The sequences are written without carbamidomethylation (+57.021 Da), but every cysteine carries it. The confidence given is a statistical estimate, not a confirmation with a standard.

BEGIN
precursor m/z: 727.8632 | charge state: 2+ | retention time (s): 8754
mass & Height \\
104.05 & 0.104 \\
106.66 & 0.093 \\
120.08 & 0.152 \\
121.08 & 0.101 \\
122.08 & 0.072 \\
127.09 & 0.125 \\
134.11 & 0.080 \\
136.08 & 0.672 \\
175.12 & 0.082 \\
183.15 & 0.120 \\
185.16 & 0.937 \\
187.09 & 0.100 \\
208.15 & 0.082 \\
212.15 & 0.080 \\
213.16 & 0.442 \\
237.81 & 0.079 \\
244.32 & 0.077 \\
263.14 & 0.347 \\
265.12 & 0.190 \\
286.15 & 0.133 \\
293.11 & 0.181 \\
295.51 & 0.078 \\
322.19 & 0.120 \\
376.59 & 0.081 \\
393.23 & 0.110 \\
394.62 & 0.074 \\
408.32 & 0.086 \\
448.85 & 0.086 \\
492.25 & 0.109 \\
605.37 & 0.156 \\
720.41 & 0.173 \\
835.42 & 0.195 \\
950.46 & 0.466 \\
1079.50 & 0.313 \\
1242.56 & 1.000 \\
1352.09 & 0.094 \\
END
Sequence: IVYEDDDVLAFR (99%)
Modified residues: none
Elemental formula: C66H99N15O22
Monoisotopic mass: 1453.7089 Da
Intensity explained: 70%
Cleavages seen: 9 of 11
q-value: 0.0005
Protein's organism: Physcomitrium patens
Residues whose order the peaks leave open: I1-V2, V8-L9
Matched peaks: 120.08 (F immonium) | 136.08 (Y immonium) | 175.12 (y(1)) | 185.16 (a(2)) | 213.16 (b(2)) | 263.14 (int. VY) | 322.19 (y(2)) | 393.23 (y(3)) | 605.37 (y(5)) | 720.41 (y(6)) | 835.42 (y(7)) | 950.46 (y(8)) | 1079.50 (y(9)) | 1242.56 (y(10))

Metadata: This one is from Physcomitrium patens. The sample: material: protonema; treatment: low light; mixed genotypes: wild type background (plastid roGFP2 sensor line) and gr1 knockout. Digestion enzyme: trypsin. Instrument: Q Exactive; fragmentation: HCD.